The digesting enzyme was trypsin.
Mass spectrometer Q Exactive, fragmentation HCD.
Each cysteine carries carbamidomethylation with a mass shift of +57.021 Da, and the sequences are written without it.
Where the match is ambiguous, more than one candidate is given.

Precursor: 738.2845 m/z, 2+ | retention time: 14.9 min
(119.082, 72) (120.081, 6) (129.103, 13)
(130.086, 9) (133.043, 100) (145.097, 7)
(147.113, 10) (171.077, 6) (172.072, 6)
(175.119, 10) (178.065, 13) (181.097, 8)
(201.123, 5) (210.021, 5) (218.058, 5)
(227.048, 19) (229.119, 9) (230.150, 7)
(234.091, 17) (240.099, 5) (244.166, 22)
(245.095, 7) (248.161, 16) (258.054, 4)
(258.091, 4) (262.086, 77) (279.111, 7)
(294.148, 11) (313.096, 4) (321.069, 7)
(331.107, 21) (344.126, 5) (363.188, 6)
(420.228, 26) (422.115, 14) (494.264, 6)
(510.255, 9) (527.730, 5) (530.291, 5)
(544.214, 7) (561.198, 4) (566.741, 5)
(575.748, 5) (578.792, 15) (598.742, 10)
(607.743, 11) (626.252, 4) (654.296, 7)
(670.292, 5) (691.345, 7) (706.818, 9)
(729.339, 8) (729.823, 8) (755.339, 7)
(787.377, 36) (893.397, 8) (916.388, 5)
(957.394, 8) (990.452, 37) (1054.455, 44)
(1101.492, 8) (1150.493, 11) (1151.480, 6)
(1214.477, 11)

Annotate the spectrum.
133.043 = imm. C(cam), 262.086 = b2, 1054.455 = y9, 990.452 = y9-CH4SO, 234.091 = a2, 422.115 = b3, 129.103 = y1-H2O, 1150.493 = y10-CH4SO, 1214.477 = y10, 607.743 = y10++, 294.148 = y2, 147.113 = y1, 598.742 = y10-H2O++, 130.086 = y1-NH3, 957.394 = y8, 893.397 = y8-CH4SO, 755.339 = y6, 691.345 = y6-CH4SO, 654.296 = y5, 230.150 = y2-CH4SO, 494.264 = y4, 527.730 = y9++, 575.748 = y10-CH4SO++, 561.198 = internal PSDTC

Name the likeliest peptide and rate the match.
TCCPSDTCSLM[Oxidation]K
Assignment confidence: 0.99

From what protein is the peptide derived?
Complement C1q-like protein 2 isoform X1 (LOC106601034, A0A1S3R8C1), residues 40 to 51.

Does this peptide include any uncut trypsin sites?
The peptide contains none.

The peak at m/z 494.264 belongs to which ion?
The peak at m/z 494.264 is assigned to y4, which represents the last 4 residues (SLMK), charge 1+.